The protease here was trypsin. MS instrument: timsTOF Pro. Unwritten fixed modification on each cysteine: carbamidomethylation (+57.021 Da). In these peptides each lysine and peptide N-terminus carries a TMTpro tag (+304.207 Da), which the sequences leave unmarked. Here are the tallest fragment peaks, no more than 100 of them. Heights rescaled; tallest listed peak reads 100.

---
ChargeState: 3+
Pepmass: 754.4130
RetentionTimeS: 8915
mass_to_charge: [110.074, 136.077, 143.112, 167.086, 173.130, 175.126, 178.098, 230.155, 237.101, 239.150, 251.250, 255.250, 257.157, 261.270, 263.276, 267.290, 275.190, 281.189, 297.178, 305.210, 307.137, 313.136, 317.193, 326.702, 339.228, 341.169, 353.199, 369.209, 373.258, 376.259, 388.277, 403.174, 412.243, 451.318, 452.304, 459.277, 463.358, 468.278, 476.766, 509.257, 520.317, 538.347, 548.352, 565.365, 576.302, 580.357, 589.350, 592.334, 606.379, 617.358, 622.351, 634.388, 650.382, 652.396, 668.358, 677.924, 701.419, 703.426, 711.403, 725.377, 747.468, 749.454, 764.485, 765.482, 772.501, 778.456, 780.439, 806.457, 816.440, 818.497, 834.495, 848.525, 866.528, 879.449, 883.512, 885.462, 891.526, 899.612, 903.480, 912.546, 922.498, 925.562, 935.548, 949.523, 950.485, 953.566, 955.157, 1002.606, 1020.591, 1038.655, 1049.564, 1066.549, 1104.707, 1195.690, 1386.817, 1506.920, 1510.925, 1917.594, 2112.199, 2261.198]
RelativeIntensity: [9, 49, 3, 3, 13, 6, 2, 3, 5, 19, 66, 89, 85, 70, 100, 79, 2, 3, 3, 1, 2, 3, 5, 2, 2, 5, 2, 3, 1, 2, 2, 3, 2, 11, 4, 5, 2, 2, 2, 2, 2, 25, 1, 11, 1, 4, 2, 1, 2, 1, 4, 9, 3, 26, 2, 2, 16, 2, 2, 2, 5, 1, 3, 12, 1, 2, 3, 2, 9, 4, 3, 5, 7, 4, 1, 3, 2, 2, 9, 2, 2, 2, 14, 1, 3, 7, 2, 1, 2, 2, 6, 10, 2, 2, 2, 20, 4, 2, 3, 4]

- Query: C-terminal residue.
  The residue is lysine (K).

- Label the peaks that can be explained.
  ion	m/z
Y immonium	136.077
y1	451.318
y2	538.347
b2	565.365
b3-H2O	634.388
b3	652.396
y3	701.419
b4-H2O	747.468
b4	765.482
y4	816.440
b5-H2O	848.525
b5	866.528
y5-H2O	885.462
y5	903.480
a6	925.562
b6-H2O	935.548
b6	953.566
y6	1066.549
b8	1195.690

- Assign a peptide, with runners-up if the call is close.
  #1 FISLTSLEYSDYSK [confident]